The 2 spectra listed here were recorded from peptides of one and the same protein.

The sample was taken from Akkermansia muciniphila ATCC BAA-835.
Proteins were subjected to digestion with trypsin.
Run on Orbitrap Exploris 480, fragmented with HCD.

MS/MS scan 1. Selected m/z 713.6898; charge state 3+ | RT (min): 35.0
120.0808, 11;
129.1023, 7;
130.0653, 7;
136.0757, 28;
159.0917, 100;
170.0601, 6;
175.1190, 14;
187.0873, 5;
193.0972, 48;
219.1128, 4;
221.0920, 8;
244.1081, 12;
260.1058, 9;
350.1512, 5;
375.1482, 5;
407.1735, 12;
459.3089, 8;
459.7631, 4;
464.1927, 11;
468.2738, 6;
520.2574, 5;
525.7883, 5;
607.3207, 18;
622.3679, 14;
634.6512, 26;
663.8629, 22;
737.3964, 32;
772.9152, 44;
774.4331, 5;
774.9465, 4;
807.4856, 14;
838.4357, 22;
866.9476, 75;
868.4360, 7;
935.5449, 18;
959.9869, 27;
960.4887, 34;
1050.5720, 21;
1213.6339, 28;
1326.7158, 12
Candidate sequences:
1. GYWGMAFLYDQGKYGVKR	0.99
Labelled peaks:
y1	175.1190
y4	459.3089
y5	622.3679
y7	807.4856
y8	935.5449
y8++	468.2738
y9	1050.5720
y9++	525.7883
y10	1213.6339
y10++	607.3207
y11	1326.7158
y11++	663.8629
y12++	737.3964
y13++	772.9152
y14++	838.4357
y15++	866.9476
y16++	959.9869
b2	221.0920
b3	407.1735
b4	464.1927
y8-NH3++	459.7631
a2	193.0972
internal AF	219.1128
internal WG	244.1081
internal GMA	260.1058
internal YW	350.1512
internal WGM	375.1482
imm(F)	120.0808
imm(Y)	136.0757
imm(W)	159.0917
y16++ 13C	960.4887

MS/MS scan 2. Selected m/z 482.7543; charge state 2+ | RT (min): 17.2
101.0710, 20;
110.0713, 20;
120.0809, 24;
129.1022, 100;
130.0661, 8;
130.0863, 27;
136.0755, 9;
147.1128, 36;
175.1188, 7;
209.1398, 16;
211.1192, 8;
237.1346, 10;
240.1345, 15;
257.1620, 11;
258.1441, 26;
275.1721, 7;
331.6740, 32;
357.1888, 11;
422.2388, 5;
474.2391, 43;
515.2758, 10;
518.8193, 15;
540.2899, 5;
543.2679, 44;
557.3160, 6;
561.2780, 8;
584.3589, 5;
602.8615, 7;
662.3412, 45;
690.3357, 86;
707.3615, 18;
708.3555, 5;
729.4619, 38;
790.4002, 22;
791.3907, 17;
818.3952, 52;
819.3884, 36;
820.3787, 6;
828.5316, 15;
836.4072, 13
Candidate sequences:
1. AREWFQK	0.99
Labelled peaks:
y1	147.1128
y2	275.1721
y3	422.2388
b3	357.1888
b4	543.2679
b5	690.3357
b6	818.3952
y1-H2O	129.1022
y1-NH3	130.0863
y2-H2O	257.1620
y2-NH3	258.1441
b2-NH3	211.1192
a4	515.2758
a5	662.3412
a6	790.4002
prec-NH3++	474.2391
imm(Q)	101.0710
imm(F)	120.0809

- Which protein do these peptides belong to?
  Sel1 domain protein repeat-containing protein (Amuc_1976, B2UNS3).

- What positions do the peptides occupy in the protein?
  GYWGMAFLYDQGKYGVKR (241-258), AREWFQK (339-345).

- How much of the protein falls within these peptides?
  25 of 362 residues, which is 7%.